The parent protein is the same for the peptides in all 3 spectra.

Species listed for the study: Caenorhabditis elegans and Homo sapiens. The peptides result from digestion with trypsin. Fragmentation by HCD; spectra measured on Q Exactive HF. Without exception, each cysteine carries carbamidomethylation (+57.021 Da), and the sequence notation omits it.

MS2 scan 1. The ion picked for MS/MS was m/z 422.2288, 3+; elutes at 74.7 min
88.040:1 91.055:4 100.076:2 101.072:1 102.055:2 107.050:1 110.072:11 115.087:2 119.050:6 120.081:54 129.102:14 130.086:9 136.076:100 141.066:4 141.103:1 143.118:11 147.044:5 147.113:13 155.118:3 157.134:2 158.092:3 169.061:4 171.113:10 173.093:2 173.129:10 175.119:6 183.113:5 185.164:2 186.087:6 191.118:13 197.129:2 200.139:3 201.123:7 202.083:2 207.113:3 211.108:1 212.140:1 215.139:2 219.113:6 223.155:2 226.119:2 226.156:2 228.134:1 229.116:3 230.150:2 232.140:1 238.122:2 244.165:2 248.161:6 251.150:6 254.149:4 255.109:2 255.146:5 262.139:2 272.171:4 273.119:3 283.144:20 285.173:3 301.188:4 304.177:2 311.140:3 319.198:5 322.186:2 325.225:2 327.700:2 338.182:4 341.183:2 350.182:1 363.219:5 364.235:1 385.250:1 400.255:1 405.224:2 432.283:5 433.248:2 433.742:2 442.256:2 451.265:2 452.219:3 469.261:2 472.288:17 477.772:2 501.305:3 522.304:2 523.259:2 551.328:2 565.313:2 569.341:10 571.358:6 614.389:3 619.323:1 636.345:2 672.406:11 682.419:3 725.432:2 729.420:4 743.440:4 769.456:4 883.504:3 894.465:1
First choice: YFANSIHLATK [firm, 99%]
Annotation: y1+ 147.113, y2+ 248.161, y3+ 319.198, y4+ 432.283, y5+ 569.341, y5++ 285.173, y6+ 682.419, y7+ 769.456, y8+ 883.504, y8++ 442.256, y9++ 477.772, b2+ 311.140, y1-H2O+ 129.102, y1-NH3+ 130.086, y2-H2O+ 230.150, y3-H2O+ 301.188, y5-H2O+ 551.328, y8-H2O++ 433.248, y8-NH3++ 433.742, y9-NH3++ 469.261, a2+ 283.144, internal AN-CO 158.092, internal AT 173.093, internal SI-CO 173.129, internal SI-H2O 183.113, internal AN 186.087, internal FA-CO 191.118, internal SI 201.123, internal NS 202.083, internal FA 219.113, internal IH-CO 223.155, internal IH 251.150, internal ANS-H2O 255.109, internal ANS 273.119, internal HLA 322.186, internal SIH 338.182, internal IHL 364.235, internal SIHL 451.265, H immonium 110.072, F immonium 120.081, Y immonium 136.076
Probably mixed in: VATVSLPR [z=2] - b2+ 171.113, y1+ 175.119, y2+ 272.171, y4+ 472.288, y5+ 571.358, y6+ 672.406, y7+ 743.440

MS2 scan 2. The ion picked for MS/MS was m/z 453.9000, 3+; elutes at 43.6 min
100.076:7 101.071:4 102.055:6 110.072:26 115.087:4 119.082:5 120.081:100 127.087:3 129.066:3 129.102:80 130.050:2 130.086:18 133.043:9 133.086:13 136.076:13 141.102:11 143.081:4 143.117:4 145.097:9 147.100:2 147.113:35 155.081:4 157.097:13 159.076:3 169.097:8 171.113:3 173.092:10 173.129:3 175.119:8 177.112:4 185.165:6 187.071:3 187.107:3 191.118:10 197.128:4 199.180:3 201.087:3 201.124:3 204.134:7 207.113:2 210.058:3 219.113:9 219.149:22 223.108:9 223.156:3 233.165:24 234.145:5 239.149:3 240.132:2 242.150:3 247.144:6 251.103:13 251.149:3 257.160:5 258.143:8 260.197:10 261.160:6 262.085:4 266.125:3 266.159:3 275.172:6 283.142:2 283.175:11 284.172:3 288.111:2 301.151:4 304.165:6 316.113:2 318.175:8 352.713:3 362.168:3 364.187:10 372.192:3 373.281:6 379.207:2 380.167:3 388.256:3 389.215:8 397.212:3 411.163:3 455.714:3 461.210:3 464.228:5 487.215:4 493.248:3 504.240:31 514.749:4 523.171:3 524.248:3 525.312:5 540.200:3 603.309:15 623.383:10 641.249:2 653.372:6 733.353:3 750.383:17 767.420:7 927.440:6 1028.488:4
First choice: IFATCNGAHIQK [firm, 99%]
Annotation: y1+ 147.113, y2+ 275.172, y3+ 388.256, y4+ 525.312, y6+ 653.372, y7+ 767.420, y8+ 927.440, y8++ 464.228, y9+ 1028.488, y9++ 514.749, b2+ 261.160, y1-H2O+ 129.102, y1-NH3+ 130.086, y2-H2O+ 257.160, y2-NH3+ 258.143, y7-NH3+ 750.383, y8-NH3++ 455.714, a2+ 233.165, internal GAH 266.125, internal HIQ 379.207, internal NGAH 380.167, Q immonium 101.071, H immonium 110.072, F immonium 120.081, C(cam) immonium 133.043
Probably mixed in: GVFVDANGK [z=2] - b2+ 157.097, y2+ 204.134, b3+ 304.165, y3+ 318.175, y4+ 389.215, y5+ 504.240, y6+ 603.309

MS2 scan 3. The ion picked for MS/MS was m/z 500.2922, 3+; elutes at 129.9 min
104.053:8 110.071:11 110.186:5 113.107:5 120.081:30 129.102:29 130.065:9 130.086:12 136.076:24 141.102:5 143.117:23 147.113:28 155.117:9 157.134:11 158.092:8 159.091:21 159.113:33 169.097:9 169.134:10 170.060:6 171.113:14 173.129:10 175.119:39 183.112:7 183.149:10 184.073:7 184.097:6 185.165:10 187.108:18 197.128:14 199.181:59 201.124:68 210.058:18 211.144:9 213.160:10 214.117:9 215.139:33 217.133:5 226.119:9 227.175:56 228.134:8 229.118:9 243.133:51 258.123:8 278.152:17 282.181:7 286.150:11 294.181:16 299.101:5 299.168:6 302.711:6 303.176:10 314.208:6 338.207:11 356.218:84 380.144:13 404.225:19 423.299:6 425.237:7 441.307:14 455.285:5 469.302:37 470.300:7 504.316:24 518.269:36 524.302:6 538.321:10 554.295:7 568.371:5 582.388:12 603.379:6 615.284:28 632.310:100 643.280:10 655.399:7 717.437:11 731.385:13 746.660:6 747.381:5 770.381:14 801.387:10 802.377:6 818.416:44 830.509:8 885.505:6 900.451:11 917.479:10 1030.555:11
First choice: ILEILVSVNNTQR [firm, 99%]
Annotation: y1+ 175.119, y2+ 303.176, y3+ 404.225, y4+ 518.269, y5+ 632.310, y6+ 731.385, y7+ 818.416, y8+ 917.479, y9+ 1030.555, b2+ 227.175, b3+ 356.218, b4+ 469.302, b5+ 582.388, y1-NH3+ 158.092, y2-NH3+ 286.150, y5-NH3+ 615.284, y7-NH3+ 801.387, y8-NH3+ 900.451, b3-H2O+ 338.207, a2+ 199.181, a4+ 441.307, internal VS-CO 159.113, internal VS-H2O 169.097, internal LV-CO 185.165, internal VS 187.108, internal LV 213.160, internal VN 214.117, internal LE-CO 215.139, internal LE 243.133, internal EILV 455.285

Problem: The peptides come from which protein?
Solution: Annexin (nex-3, Q27473, Caenorhabditis elegans).

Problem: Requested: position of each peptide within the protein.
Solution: ILEILVSVNNTQR (33-45), IFATCNGAHIQK (192-203), YFANSIHLATK (245-255).

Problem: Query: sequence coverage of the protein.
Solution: The coverage comes to 36 of 317 residues, or 11%.